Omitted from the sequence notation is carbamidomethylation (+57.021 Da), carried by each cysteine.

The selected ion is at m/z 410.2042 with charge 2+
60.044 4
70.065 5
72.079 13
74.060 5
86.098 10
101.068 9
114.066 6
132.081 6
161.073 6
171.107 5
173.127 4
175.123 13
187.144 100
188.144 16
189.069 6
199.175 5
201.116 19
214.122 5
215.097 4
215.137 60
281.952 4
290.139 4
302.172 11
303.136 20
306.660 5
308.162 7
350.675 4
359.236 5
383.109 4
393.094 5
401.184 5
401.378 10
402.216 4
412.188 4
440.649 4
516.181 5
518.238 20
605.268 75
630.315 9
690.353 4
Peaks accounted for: 60.04 [imm(S)], 70.07 [imm(P)], 74.06 [a1], 86.10 [imm(L/I)], 187.14 [a2], 215.14 [b2], 290.14 [y2], 302.17 [b3], 303.14 [y5++], 350.68 [y6-H2O++], 518.24 [y4], 605.27 [y5]
Potential peptides:
1) TISPMDR	25%
2) something else	75%
Neutral mass: 818.394 Da

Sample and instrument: In terms of species, the sample is from Haloferax mediterranei ATCC 33500. Sample details: strain: R-4 (ATCC 33500); material: membrane fraction (detergent micelles); genotype: wild type; treatment: anaerobic with 50 mM nitrate (denitrifying); time: 6 days anaerobic incubation; medium: 20% salt water with 0.5% yeast extract; extract: Triton X-100 solubilised membrane proteins; method: reversed-phase peptide LC, positive ESI QTOF, Auto MS/MS. The sample was digested using trypsin. Spectra were acquired by CID fragmentation.